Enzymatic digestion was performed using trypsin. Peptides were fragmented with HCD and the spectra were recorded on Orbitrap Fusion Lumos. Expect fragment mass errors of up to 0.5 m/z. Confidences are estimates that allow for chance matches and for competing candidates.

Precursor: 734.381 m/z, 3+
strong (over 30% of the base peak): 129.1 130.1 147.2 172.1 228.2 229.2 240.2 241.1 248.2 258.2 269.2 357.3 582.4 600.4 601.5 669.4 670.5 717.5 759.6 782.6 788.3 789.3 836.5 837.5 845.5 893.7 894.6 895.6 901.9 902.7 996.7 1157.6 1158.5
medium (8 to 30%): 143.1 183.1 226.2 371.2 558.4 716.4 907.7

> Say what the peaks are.
147.2,y(1)
357.3,y(3)
582.4,y(5)
669.4,y(6)
782.6,y(7)
895.6,y(8)
996.7,y(9)
759.6,y(14)++
788.3,y(15)++
901.9,y(17)++
172.1,b(2)
229.2,b(3)
129.1,y(1)-H2O
269.2,b(4)-NH3
371.2,a(5)

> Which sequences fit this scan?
{"GNGGINNGPATDHTLLSPQPIK": "secure, 99%"}